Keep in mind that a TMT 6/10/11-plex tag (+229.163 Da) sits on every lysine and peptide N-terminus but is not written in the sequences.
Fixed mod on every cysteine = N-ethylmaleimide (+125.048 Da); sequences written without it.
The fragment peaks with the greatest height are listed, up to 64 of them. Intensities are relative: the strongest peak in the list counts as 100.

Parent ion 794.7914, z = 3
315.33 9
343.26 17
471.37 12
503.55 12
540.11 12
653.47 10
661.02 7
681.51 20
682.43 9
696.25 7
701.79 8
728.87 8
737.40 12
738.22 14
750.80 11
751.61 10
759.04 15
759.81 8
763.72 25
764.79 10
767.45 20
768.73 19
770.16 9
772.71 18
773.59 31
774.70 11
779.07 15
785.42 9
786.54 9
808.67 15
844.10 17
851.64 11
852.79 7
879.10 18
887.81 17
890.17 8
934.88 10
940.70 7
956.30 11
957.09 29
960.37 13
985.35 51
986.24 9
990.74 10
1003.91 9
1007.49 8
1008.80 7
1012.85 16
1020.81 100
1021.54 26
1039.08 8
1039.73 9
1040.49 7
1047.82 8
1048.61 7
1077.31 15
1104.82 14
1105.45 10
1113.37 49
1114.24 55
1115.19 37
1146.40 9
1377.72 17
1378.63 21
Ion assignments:
696.25: y(6)
1377.72: y(15)
851.64: y(18)^2
985.35: y(21)^2
1020.81: y(22)^2
343.26: b(1)
471.37: b(3)
681.51: b(5)
503.55: b(8)^2
701.79: b(13)^2
737.40: b(14)^2
808.67: b(16)^2
844.10: b(17)^2
887.81: b(18)^2
1012.85: b(20)^2
1104.82: b(22)^2
1039.08: b(21)-H2O^2
315.33: a(1)
653.47: a(5)
767.45: y(7) or y(16)^2
682.43: b(5) isotope
Candidates:
#1 LAGPIPARPSAAAAAAASYSALR (confident)
Modified residues: only the fixed ones
Calculated monoisotopic mass: 2381.3382 Da
Share of listed intensity explained: 39%
Backbone bonds with an ion: 12 of 22
Taxon: Mus musculus
Measured neutral mass: 2381.352 Da
Stretches of unproven order: P4-I5, P6-R8, P9-A13, Y19-S20, A21-L22

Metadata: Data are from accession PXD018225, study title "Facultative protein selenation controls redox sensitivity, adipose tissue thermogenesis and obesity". The origin of the sample is Mus musculus. Proteolysis: trypsin. Instrument: LTQ Orbitrap Velos, CID. Fragments were measured at unit resolution, so match them within 0.5 m/z.